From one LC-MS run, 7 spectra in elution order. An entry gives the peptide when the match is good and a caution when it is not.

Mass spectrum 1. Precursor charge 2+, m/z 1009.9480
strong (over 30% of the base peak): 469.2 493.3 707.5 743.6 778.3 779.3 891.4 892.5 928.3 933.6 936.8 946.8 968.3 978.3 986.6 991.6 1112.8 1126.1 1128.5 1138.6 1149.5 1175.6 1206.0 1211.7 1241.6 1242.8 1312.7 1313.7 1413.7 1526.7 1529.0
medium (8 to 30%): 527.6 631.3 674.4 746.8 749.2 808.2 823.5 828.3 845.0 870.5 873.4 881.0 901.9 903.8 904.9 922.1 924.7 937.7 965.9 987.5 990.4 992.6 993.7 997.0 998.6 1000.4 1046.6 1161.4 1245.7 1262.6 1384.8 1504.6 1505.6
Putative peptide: AVTNEPEEEELATLSEEE
Confidence in the match: 90%
Molecular formula: C83H131N19O39
Mass error: -1.8 ppm
Matched intensity: 36%
Bond coverage: 7 of 17
Explained peaks: y4 at 493.3, y6 at 707.5, y7 at 778.3, y7+i at 779.3, b8 at 870.5, y8-18 at 873.4, y8 at 891.4, y8+i at 892.5, b10 at 1128.5, y10 at 1149.5, b11 at 1241.6, b12 at 1312.7, b12+i at 1313.7, b13 at 1413.7, y13 at 1504.6, y13+i at 1505.6, b14 at 1526.7

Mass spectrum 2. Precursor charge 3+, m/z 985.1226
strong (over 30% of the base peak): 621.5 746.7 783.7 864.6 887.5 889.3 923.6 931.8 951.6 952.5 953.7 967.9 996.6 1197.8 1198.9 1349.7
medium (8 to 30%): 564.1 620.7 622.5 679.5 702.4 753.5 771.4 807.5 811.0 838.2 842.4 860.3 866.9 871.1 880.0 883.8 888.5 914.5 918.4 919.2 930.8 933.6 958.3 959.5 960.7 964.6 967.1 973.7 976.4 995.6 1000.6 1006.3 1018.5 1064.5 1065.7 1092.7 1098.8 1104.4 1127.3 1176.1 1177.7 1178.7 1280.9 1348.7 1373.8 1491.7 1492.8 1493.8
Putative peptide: QAQVATGGGPGAPPGSQPDYSAAWAEYYR selected as M+1
Confidence in the match: 45%
Also possible: something else (confidence 55%)
Explained peaks: y12(2+) at 746.7, y6 at 887.5, y6+i at 888.5, y16(2+) at 930.8, y7 at 958.3, b12 at 995.6, y23(2+) at 1177.7, y12 at 1491.7

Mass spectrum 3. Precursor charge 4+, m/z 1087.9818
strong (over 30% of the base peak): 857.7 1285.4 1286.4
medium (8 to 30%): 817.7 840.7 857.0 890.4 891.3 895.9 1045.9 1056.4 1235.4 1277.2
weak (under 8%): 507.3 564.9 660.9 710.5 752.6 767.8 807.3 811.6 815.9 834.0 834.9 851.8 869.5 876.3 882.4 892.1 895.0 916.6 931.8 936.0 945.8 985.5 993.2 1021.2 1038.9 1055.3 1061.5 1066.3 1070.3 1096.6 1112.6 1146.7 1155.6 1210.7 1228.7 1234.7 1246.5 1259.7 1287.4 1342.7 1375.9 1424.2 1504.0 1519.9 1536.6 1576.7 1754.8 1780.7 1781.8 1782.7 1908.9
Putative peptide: M[+15.9949]SCMDNKDGSCSVEYIPYEAGTYSLNVTYGGHQVPGSPFK selected as M+1
Confidence in the match: 30%
Also possible: M[+15.9949]SCMDNKDGSCSVEYIPYEAGTYSLN[+0.9840]VTYGGHQVPGSPFK (confidence 10%); MSCM[+15.9949]DNKDGSCSVEYIPYEAGTYSLNVTYGGHQ[+0.9840]VPGSPFK (confidence 10%); M[+15.9949]SCMDNKDGSCSVEYIPYEAGTYSLNVTYGGHQ[+0.9840]VPGSPFK (confidence 10%); something else (confidence 40%)
Explained peaks for the leading candidate: b15(2+) at 834.0, b16(2+) at 890.4, y20-18(2+) at 1045.9, y20(2+) at 1055.3, y24(2+) at 1285.4

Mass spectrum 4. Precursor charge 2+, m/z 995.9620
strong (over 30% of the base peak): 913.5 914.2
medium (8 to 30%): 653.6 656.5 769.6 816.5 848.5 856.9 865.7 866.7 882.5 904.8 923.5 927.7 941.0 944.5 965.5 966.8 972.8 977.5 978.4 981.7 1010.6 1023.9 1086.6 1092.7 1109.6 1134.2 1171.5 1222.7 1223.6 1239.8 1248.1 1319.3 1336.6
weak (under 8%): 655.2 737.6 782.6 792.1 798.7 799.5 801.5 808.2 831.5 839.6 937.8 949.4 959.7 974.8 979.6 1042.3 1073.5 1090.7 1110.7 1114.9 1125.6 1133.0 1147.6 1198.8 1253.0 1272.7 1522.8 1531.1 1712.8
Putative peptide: IVQQWNLQDNDDDQLF
Confidence in the match: 99%
Molecular formula: C87H127N23O31
Mass error: +1.3 ppm
Matched intensity: 26%
Bond coverage: 8 of 15
Explained peaks: b6 at 769.6, y7-18 at 848.5, b7-17 at 865.7, b7 at 882.5, y8 at 981.7, b8 at 1010.6, y9 at 1109.6, y9+i at 1110.7, b9 at 1125.6, y10 at 1222.7, y10+i at 1223.6, b10 at 1239.8, y11 at 1336.6, y12 at 1522.8, b14 at 1712.8

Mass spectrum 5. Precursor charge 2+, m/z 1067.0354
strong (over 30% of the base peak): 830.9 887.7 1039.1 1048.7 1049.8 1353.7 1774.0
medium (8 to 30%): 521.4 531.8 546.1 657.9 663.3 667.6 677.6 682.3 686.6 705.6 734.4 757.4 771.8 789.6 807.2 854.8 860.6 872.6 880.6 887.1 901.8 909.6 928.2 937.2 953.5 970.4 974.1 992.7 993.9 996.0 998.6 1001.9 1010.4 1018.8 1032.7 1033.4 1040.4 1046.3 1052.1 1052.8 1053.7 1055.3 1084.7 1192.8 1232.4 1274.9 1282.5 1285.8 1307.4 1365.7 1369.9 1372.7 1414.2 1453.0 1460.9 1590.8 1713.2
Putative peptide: SGFEPASLKEEVGEEAIVEL
Confidence in the match: 60%
Also possible: something else (confidence 40%)
Explained peaks: b8 at 789.6, b16(2+) at 830.9, b17(2+) at 887.7, b19(2+) at 1001.9, b12 at 1274.9, b14 at 1460.9, y16 at 1713.2, b17 at 1774.0

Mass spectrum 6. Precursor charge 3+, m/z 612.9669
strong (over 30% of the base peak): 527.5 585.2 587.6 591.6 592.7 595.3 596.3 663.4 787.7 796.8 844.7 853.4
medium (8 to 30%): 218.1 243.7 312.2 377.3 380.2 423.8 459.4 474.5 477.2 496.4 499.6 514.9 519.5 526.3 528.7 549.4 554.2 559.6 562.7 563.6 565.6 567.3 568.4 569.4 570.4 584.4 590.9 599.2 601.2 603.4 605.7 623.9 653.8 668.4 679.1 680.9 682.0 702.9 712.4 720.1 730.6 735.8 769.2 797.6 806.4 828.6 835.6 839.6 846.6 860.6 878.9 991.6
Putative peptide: DFSALESQLQDTQELL
Confidence in the match: 75%
Also possible: something else (confidence 25%)
Explained peaks: b9(2+) at 496.4, y5 at 603.4, b6 at 663.4, b12(2+) at 668.4, b14(2+) at 796.8, b15-18(2+) at 844.7, y7 at 846.6, b15(2+) at 853.4, b9 at 991.6

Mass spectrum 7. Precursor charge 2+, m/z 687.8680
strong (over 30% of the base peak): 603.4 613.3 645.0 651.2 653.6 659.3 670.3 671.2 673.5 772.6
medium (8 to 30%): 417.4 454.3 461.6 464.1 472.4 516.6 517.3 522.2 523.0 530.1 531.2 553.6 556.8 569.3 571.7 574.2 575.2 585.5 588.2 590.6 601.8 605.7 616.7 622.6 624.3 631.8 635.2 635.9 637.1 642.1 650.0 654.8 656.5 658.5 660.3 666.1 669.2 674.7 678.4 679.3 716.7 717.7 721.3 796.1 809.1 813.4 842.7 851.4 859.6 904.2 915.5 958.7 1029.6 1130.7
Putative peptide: GFDPNQLSVATLL
Confidence in the match: 99%
Molecular formula: C62H99N15O20
Mass error: +1.7 ppm
Matched intensity: 23%
Bond coverage: 5 of 12
Explained peaks: y4 or b4 at 417.4, y5 at 516.6, y6 at 603.4, b6 at 659.3, b6+i at 660.3, p-18(2+) at 679.3, y7 at 716.7, b7 at 772.6, b8 at 859.6, y9 or b9 at 958.7, b10 at 1029.6, b11 at 1130.7

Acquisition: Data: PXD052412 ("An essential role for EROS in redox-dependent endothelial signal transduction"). The sample derives from Homo sapiens. The protease here was trypsin. Fragmentation was carried out by CID, with LTQ Orbitrap Elite as the instrument. The fragment scans are low resolution (about ±0.5 m/z).